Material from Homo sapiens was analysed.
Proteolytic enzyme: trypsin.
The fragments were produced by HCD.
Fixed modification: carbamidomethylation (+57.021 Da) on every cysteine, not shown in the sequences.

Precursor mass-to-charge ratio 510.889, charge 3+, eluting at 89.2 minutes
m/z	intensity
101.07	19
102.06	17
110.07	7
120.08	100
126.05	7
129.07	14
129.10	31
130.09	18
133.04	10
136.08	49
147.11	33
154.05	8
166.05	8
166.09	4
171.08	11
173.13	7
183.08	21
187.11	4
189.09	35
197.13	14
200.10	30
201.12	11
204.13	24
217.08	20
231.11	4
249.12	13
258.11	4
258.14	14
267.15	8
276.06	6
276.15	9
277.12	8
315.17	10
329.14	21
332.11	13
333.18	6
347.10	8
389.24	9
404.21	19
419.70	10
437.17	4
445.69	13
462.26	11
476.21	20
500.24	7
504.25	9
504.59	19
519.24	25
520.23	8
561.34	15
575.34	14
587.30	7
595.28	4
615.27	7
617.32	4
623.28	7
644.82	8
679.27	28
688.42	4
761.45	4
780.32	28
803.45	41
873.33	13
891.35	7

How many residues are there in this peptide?
A total of 13 residues.

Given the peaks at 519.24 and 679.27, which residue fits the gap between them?
Delta = 160.03; match: cysteine (C) with carbamidomethylation (residue mass 160.03).

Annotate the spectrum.
ion	m/z
y1 +K	147.11
y2 +G	204.13
y3 +E	333.18
y4 +A	404.21
y5 +D	519.24
y6 +C	679.27
y7 +T	780.32
b2 +AQ	200.10
b3 +E	329.14
b4 +F	476.21
b5 +F	623.28
y1-H2O	129.10
y1-NH3	130.09
y2-NH3	187.11
y3-H2O	315.17
y8-NH3	891.35
y8-H2O²⁺	445.69
b2-NH3	183.08
a5	595.28
internal-EF-CO	249.12
internal-QE	258.11
internal-CD	276.06
internal-EF	277.12
internal-CDA	347.10
Imm-Q	101.07
Imm-E	102.06
Imm-F	120.08
Imm-C(cam)	133.04

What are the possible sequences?
AQEFFQTCDAEGK 0.99

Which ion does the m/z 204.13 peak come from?
The peak at m/z 204.13 comes from y2, that is, the last 2 residues (GK), charge 1+.

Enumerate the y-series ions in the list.
y1, y2, y3, y4, y5, y6 and y7.